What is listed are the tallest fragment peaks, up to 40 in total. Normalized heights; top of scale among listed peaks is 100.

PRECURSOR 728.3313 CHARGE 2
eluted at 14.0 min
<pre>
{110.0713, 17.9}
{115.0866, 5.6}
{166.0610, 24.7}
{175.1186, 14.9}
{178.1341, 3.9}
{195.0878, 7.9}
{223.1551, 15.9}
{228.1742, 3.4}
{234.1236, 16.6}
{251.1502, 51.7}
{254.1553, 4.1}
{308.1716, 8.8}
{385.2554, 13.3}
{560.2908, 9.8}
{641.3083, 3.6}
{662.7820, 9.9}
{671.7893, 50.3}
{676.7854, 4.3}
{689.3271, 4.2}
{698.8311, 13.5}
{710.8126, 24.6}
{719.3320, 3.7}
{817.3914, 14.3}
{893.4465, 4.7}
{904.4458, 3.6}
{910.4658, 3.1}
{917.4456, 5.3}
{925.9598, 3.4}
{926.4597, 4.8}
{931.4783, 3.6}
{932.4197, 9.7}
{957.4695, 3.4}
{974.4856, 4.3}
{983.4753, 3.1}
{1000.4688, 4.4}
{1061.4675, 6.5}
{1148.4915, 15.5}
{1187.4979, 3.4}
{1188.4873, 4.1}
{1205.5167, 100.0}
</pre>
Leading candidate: LHGSEDQEAWQR [high]
Modifications: none
Molecular formula: C61H90N20O22
Theoretical neutral mass: 1454.6539 Da
Mass error: -4.0 ppm
Protein's organism: Bos taurus
Measured neutral mass: 1454.648 Da
Peaks accounted for: 110.0713 (imm H), 175.1186 (y1), 195.0878 (internal HG), 223.1551 (a2), 251.1502 (b2), 308.1716 (b3), 560.2908 (y4), 662.7820 (y11-18^2), 671.7893 (y11^2), 689.3271 (y5), 719.3320 (precursor-18^2), 817.3914 (y6), 932.4197 (y7), 1061.4675 (y8), 1148.4915 (y9), 1187.4979 (y10-18), 1188.4873 (y10-17), 1205.5167 (y10)

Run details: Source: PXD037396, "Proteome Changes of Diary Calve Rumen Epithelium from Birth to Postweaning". The sample was sourced from Bos taurus. Sample conditions: strain: Holstein; material: rumen epithelium. Protein cleavage by trypsin. The peptide ions were fragmented by HCD; the mass spectrometer was Q Exactive HF.